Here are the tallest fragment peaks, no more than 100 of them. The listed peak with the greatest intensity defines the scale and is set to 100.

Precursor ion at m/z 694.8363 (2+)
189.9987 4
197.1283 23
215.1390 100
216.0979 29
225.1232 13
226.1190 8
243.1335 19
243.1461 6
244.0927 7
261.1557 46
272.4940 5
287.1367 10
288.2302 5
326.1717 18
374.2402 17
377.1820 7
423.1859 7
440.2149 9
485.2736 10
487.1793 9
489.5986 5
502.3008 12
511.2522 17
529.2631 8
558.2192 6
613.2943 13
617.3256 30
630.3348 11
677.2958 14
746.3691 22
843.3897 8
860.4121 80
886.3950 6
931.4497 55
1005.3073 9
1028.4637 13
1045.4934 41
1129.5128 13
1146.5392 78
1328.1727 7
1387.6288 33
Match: EITNANEDQINK
Match confidence: very high, 99%
Molecular formula: C56H93N17O24; Calculated mass: 1387.6579 Da; Precursor error: +0.1 ppm; Share of listed intensity explained: 80%; Backbone bonds with an ion: 9 of 11; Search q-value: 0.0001; Source protein: Vacuolar protein sorting-associated protein 51 (VPS51, P36116); Protein positions: 141-152; Order taken from the database: E1-I2, N11-K12
Matched peaks:
m/z 261.1557: y2
m/z 374.2402: y3
m/z 502.3008: y4
m/z 617.3256: y5
m/z 746.3691: y6
m/z 860.4121: y7
m/z 931.4497: y8
m/z 1045.4934: y9
m/z 1146.5392: y10
m/z 243.1335: b2
m/z 529.2631: b5
m/z 243.1461: y2-H2O
m/z 485.2736: y4-NH3
m/z 843.3897: y7-NH3
m/z 1028.4637: y9-NH3
m/z 1129.5128: y10-NH3
m/z 225.1232: b2-H2O
m/z 326.1717: b3-H2O
m/z 440.2149: b4-H2O
m/z 511.2522: b5-H2O
m/z 215.1390: a2
m/z 216.0979: internal TN
m/z 244.0927: internal NE
m/z 287.1367: internal TNA
m/z 487.1793: internal NEDQ

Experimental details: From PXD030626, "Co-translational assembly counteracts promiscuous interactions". Sampled organism(s): Saccharomyces cerevisiae. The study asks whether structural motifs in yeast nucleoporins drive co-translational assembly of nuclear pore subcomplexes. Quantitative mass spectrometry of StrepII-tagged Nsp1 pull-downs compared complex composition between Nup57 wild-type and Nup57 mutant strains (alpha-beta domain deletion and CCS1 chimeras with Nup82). For digestion, trypsin was used. Instrument = Orbitrap Fusion Lumos. The peak lists were processed by MaxQuant, which moves fragments of known charge to their 1+ m/z.